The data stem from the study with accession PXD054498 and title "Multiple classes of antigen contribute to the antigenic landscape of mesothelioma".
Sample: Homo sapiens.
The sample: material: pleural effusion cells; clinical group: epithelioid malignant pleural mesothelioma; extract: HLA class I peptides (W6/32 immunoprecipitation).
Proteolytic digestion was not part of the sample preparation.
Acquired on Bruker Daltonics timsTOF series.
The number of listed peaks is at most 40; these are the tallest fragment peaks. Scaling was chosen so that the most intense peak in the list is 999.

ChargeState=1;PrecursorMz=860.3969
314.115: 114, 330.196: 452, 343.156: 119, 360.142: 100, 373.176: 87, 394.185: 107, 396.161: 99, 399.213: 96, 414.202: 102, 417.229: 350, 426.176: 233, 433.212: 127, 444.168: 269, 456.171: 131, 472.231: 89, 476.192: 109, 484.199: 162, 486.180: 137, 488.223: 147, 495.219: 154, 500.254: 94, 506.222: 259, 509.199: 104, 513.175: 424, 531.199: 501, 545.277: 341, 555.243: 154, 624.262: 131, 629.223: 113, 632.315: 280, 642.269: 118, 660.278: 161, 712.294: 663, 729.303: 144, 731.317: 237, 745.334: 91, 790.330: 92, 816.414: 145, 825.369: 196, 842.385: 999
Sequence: QEADSPTL [high, 90%]
Calculated monoisotopic mass: 859.3923 Da; Error: -3.1 ppm; Explained intensity: 33%; Backbone bonds with an ion: 3 of 7; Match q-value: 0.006; Source protein: Integrin beta-7 (ITGB7, P26010); Species: Homo sapiens; Measured neutral mass: 859.390 Da; Stretches of unproven order: Q1-D4, P6-T7
Marked peaks:
| m/z | ion |
|---|---|
| 330.196 | y3 |
| 399.213 | y4-H2O |
| 417.229 | y4 |
| 444.168 | b4 |
| 531.199 | b5 |
| 729.303 | b7 |
| 842.385 | p-H2O |